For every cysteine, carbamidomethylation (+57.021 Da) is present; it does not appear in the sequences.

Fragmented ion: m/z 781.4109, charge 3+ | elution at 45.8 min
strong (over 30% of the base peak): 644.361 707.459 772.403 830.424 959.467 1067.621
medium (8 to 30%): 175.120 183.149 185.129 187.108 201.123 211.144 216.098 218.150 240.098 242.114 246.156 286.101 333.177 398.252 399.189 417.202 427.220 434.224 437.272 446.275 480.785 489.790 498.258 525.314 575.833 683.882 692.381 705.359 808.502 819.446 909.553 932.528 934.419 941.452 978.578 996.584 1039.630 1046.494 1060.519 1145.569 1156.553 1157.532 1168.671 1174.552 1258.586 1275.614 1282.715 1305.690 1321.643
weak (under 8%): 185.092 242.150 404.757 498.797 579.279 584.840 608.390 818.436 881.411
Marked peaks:
y(2) +AK 218.15
y(3) +D 333.18
y(4) +T 434.22
y(6) +PL 644.36
y(8) +GE 830.42
y(9) +E 959.47
y(10) +T 1060.52
y(11) +N 1174.55
y(12) +T 1275.61
b(2) +AL 185.13
b(3) +G 242.15
b(4) +R 398.25
b(6) +PL 608.39
b(7) +V 707.46
b(8) +T 808.50
b(8)(2+) 404.76
b(9) +T 909.55
b(10) +S 996.58
b(10)(2+) 498.80
b(11) +A 1067.62
b(12) +T 1168.67
b(12)(2+) 584.84
b(13) +N 1282.72
b(14)(2+) +T 692.38
y(2)-NH3 201.12
y(4)-NH3 417.20
y(9)-H2O 941.45
y(11)-H2O 1156.55
y(11)-NH3 1157.53
y(12)-NH3 1258.59
b(9)-H2O(2+) 446.28
b(10)-H2O 978.58
b(10)-H2O(2+) 489.79
b(11)-H2O(2+) 525.31
b(12)-H2O(2+) 575.83
a(11) 1039.63
int. PL-CO 183.15
int. PL 211.14
int. TN 216.10
int. PLTD 427.22
int. PLTDA 498.26
Candidates, best first:
- ALGRPLVTTSATNTEGEPLTDAK (secure)
Modifications: none
Elemental formula: C99H168N28O37
Theoretical neutral mass: 2341.2125 Da
Error: -0.7 ppm
Bond coverage: 17 of 22
From protein: Sua5/YciO/YrdC/YwlC family protein (MXAN_3846, Q1D5P5)
Observed mass: 2341.211 Da

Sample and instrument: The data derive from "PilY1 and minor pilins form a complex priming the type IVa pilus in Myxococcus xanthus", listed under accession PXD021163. The sample material stems from Myxococcus xanthus DK 1622. Protease for the digest: trypsin. The instrument used was Q Exactive.